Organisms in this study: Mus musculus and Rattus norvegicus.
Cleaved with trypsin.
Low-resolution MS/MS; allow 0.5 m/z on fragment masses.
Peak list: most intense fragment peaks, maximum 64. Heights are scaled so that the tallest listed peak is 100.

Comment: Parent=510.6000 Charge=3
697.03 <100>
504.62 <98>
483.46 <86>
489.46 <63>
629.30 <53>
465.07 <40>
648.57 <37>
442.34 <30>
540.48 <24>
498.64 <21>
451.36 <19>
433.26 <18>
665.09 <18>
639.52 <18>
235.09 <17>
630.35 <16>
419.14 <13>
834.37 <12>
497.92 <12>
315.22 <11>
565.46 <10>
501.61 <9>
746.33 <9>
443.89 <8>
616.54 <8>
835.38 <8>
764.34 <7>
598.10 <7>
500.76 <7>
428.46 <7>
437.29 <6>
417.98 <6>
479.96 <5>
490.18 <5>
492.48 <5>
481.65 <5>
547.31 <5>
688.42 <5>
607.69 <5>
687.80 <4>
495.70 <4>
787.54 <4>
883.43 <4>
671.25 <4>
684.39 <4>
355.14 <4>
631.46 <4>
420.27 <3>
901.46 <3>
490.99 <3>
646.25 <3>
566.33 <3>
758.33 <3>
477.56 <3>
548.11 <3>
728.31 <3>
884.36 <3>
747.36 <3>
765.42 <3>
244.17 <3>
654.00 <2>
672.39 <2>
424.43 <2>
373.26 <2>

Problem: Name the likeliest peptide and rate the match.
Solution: HPTDLLSHPLPM(+15.99)R
Estimated probability: 0.99

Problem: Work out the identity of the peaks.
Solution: 419.14 y3, 629.30 y5, 315.22 y5(2+), 483.46 y8(2+), 540.48 y9(2+), 648.57 y11(2+), 697.03 y12(2+), 465.07 y12(3+), 235.09 b2, 764.34 b7, 901.46 b8, 639.52 y11-18(2+), 746.33 b7-18, 442.34 b8-18(2+), 451.36 b8(2+) or b4, 504.62 parent-18(3+), 420.27 y3 isotope, 630.35 y5 isotope, 747.36 b7-18 isotope, 765.42 b7 isotope

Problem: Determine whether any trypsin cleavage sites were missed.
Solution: No missed sites.

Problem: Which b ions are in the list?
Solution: b2, b7 and b8.